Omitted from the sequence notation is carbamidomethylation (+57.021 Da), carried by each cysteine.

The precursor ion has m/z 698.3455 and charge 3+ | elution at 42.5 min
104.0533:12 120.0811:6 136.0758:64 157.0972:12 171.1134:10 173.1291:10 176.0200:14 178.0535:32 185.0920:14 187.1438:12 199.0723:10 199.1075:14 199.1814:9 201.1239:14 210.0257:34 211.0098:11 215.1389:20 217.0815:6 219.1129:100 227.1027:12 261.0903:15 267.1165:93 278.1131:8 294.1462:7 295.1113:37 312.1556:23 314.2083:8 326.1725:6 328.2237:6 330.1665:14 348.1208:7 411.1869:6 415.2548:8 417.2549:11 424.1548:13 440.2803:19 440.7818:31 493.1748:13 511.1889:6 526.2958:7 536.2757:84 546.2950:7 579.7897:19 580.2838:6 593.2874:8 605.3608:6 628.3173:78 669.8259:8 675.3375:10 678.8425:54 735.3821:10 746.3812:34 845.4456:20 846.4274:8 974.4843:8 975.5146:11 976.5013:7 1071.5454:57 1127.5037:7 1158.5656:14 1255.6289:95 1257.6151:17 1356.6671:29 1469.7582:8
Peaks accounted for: 104.0533 -> immonium M, 136.0758 -> immonium Y, 157.0972 -> PS-CO internal, 171.1134 -> VA internal, 173.1291 -> SI-CO internal, 185.0920 -> PS internal, 187.1438 -> IT-CO internal, 199.0723 -> ES-H2O internal, 199.1075 -> TP internal, 201.1239 -> SI internal, 215.1389 -> IT internal, 217.0815 -> ES internal, 227.1027 -> PE internal, 261.0903 -> ME internal, 267.1165 -> a2, 295.1113 -> b2, 312.1556 -> ESI-H2O internal, 314.2083 -> SII internal, 326.1725 -> PEV internal, 328.2237 -> IIT internal, 330.1665 -> ESI internal, 348.1208 -> MES internal, 411.1869 -> PSPE internal, 415.2548 -> SIIT internal, 417.2549 -> y3, 424.1548 -> b3, 493.1748 -> b4-H2O, 511.1889 -> b4, 536.2757 -> y9 2+, 546.2950 -> y4, 579.7897 -> y10 2+, 628.3173 -> y11 2+, 669.8259 -> y12-H2O 2+, 675.3375 -> y5, 678.8425 -> y12 2+, 735.3821 -> y13 2+, 746.3812 -> y6, 845.4456 -> y7, 974.4843 -> y8, 1071.5454 -> y9, 1158.5656 -> y10, 1255.6289 -> y11, 1356.6671 -> y12, 1469.7582 -> y13
Plausible peptides: {"YMESIITPSPEVAEENRK": "99%"}
Formula: C90H145N23O32S
Calculated monoisotopic mass: 2092.0147 Da
Precursor mass error: +0.0 ppm
Intensity explained: 74%
Observed mass: 2092.015 Da

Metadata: Proteolysis was carried out with trypsin. The measurements used Q Exactive as the mass spectrometer and HCD for fragmentation.